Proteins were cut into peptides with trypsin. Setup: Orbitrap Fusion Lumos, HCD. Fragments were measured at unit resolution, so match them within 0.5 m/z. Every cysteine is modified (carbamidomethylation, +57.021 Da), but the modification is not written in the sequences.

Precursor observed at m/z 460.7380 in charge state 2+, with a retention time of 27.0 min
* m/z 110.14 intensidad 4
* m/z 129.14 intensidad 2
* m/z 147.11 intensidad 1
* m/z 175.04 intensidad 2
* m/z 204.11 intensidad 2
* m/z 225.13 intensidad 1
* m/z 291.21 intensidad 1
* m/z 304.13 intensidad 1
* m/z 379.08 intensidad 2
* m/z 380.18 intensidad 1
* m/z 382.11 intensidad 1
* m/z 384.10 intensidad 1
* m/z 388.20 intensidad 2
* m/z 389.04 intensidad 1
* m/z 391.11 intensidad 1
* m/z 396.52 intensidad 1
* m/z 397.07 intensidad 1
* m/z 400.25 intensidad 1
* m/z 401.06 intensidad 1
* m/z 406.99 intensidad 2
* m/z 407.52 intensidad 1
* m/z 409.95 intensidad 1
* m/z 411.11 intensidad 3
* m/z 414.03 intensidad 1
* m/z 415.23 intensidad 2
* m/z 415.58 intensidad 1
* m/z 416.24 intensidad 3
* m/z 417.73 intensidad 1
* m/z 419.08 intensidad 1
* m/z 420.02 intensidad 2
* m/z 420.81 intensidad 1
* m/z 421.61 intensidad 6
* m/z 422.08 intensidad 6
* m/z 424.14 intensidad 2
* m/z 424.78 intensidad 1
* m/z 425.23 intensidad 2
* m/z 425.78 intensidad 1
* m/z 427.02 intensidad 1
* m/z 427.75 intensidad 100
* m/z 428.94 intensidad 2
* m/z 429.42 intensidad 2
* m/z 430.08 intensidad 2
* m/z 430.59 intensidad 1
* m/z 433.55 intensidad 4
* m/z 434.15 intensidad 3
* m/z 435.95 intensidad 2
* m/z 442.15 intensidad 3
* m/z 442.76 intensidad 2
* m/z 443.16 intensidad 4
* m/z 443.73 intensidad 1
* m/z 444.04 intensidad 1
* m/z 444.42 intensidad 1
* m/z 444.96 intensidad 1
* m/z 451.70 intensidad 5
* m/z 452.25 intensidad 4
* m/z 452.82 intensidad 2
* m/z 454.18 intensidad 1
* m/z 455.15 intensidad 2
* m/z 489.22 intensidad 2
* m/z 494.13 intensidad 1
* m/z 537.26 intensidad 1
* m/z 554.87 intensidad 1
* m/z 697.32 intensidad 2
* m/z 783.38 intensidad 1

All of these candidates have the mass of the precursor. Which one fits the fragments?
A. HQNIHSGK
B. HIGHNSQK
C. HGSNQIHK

A fits best. Ion types: b and y; matched: 6 for A, 3 for B and 4 for C.

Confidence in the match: 85%
Matched peaks:
m/z 451.70: precursor-H2O++
m/z 411.11: y4-NH3
m/z 129.14: y1-H2O